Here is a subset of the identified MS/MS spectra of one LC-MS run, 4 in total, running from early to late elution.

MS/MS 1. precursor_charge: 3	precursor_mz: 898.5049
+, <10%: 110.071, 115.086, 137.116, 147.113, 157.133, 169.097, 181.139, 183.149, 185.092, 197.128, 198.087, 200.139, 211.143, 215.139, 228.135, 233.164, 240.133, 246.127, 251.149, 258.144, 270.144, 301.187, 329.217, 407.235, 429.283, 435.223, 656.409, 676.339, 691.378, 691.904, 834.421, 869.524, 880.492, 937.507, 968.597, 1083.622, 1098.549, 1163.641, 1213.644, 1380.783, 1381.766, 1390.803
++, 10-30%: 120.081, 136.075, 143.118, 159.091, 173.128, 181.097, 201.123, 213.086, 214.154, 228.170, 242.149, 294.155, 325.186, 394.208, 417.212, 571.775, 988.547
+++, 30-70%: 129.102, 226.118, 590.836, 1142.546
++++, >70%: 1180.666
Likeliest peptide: VKTPSFGISAPQVSIPDVNVNLKGPK via the M+1 peak
Match confidence: 90%
Molecular formula: C122H202N32O36
Monoisotopic mass: 2691.4960 Da
Cleavages seen: 13 of 25
Protein match: Neuroblast differentiation-associated protein AHNAK (AHNAK, Q09666)
Precursor neutral mass: 2692.493 Da (M+1 peak)
Labelled peaks: 147.113 -> y1 | 301.187 -> y3 | 429.283 -> y4 | 656.409 -> y6 | 869.524 -> y8 | 968.597 -> y9 | 1083.622 -> y10 | 1180.666 -> y11 | 590.836 -> y11++ | 1380.783 -> y13 | 228.170 -> b2 | 329.217 -> b3 | 988.547 -> b10 | 1213.644 -> b12 | 129.102 -> y1-H2O | 1163.641 -> y11-NH3 | 211.143 -> b2-NH3 | 407.235 -> b8-NH3++ | 691.378 -> b14-H2O++ | 240.133 -> int(GIS-H2O) | 258.144 -> int(GIS) | 325.186 -> int(PQV) | 120.081 -> immonium F

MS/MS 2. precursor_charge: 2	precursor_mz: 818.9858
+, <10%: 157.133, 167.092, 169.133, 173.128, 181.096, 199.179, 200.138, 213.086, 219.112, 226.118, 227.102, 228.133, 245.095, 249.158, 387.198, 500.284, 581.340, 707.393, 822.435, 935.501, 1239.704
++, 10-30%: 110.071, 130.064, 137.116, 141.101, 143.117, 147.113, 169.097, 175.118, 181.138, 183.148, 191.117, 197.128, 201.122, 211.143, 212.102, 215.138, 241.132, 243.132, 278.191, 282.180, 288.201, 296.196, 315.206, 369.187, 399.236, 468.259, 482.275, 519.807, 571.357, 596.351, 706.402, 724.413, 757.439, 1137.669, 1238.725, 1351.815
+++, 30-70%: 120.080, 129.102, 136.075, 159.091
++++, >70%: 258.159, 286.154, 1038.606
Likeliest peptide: WVITVPAIWKQPAK
Match confidence: 95%
Molecular formula: C81H125N19O17
Monoisotopic mass: 1635.9501 Da
Mass error: +4.3 ppm
Cleavages seen: 8 of 13
Precursor neutral mass: 1635.957 Da
Labelled peaks: 147.113 -> y1 | 315.206 -> y3 | 571.357 -> y5 | 757.439 -> y6 | 1038.606 -> y9 | 519.807 -> y9++ | 1137.669 -> y10 | 1238.725 -> y11 | 1351.815 -> y12 | 286.154 -> b2 | 399.236 -> b3 | 500.284 -> b4 | 129.102 -> y1-H2O | 200.138 -> y2-H2O | 201.122 -> y2-NH3 | 482.275 -> b4-H2O | 581.340 -> b5-H2O | 258.159 -> a2 | 282.180 -> int(PAI) | 468.259 -> int(PAIW) | 596.351 -> int(PAIWK) | 724.413 -> int(PAIWKQ) | 159.091 -> immonium W

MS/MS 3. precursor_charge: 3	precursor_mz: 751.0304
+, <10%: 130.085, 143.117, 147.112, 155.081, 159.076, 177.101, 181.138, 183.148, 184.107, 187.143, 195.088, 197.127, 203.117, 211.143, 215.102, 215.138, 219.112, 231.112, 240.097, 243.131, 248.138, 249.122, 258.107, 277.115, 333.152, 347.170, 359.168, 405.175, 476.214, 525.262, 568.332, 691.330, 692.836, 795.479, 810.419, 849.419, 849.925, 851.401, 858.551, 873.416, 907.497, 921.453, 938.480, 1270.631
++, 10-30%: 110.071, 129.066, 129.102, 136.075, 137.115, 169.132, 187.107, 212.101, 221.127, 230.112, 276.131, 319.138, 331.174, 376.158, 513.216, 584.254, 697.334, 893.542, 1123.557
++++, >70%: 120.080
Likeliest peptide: AGTFQAFEQFGQQLLAHGHY via the M+1 peak
Match confidence: 90%
Molecular formula: C104H144N28O29
Monoisotopic mass: 2249.0654 Da
Cleavages seen: 12 of 19
Protein match: Spectrin alpha chain, non-erythrocytic 1 (SPTAN1, Q13813)
Precursor neutral mass: 2250.069 Da (M+1 peak)
Labelled peaks: 319.138 -> y2 | 376.158 -> y3 | 513.216 -> y4 | 584.254 -> y5 | 697.334 -> y6 | 810.419 -> y7 | 938.480 -> y8 | 1123.557 -> y10 | 1270.631 -> y11 | 873.416 -> y15++ | 129.066 -> b2 | 230.112 -> b3 | 921.453 -> y8-NH3 | 525.262 -> y9-NH3++ | 691.330 -> y12-NH3++ | 212.101 -> b3-H2O | 359.168 -> b4-H2O | 159.076 -> int(GT) | 195.088 -> int(HG) | 219.112 -> int(AF) | 221.127 -> int(TF-CO) | 231.112 -> int(TF-H2O) | 240.097 -> int(EQ-H2O) | 248.138 -> int(FQ-CO) | 249.122 -> int(TF) | 258.107 -> int(EQ) | 276.131 -> int(FQ) | 277.115 -> int(FE) | 333.152 -> int(QFG) | 347.170 -> int(FQA) | 405.175 -> int(FEQ) | 476.214 -> int(QAFE) | 110.071 -> immonium H | 120.080 -> immonium F | 136.075 -> immonium Y

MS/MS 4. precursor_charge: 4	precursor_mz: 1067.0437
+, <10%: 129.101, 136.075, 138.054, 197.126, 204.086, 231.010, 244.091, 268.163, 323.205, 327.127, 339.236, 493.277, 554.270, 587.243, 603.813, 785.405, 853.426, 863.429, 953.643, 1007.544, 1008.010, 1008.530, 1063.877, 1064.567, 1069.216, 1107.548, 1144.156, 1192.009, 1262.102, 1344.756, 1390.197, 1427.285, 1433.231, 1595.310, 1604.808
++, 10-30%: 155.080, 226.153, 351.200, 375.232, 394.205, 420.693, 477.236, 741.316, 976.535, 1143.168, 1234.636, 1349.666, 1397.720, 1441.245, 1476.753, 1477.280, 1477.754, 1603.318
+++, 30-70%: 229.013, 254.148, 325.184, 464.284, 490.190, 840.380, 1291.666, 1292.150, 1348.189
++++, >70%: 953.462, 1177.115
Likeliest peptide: [+43.0058]-M[+15.9949]GDAYPPGVLPGVASVLNDPELSEVIRPTPTGIPEFDLSR
Match confidence: 90%
Molecular formula: C189H298N48O62S
Monoisotopic mass: 4264.1362 Da
Mass error: +2.2 ppm
Cleavages seen: 11 of 39
Protein match: B-cell CLL/lymphoma 9-like protein (BCL9L, Q86UU0)
Precursor neutral mass: 4264.146 Da
Labelled peaks: 375.232 -> y3 | 863.429 -> y7 | 1007.544 -> y18++ | 1177.115 -> y21++ | 1234.636 -> y22++ | 1291.666 -> y23++ | 1348.189 -> y24++ | 1397.720 -> y25++ | 1441.245 -> y26++ | 1476.753 -> y27++ | 1603.318 -> y30++ | 1069.216 -> y30+++ | 244.091 -> int(GDA) | 254.148 -> int(PGV) | 268.163 -> int(LPG) | 325.184 -> int(PGVA) | 327.127 -> int(NDP) | 351.200 -> int(PPGV) | 464.284 -> int(PPGVL) | 136.075 -> immonium Y

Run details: The sample was prepared from Homo sapiens. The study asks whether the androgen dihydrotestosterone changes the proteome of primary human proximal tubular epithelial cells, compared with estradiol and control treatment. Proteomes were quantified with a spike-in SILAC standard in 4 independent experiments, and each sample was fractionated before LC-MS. Primary human proximal tubular epithelial cells treated with hormones; lysates mixed with heavy SILAC spike-in standard, digested, fractionated (about 9 fractions per sample), analysed by LC-MS/MS on a Q Exactive. Recorded for this sample: material: primary proximal tubular epithelial cells; method: SILAC spike-in (heavy reference), Q Exactive. Spectra were acquired by HCD fragmentation.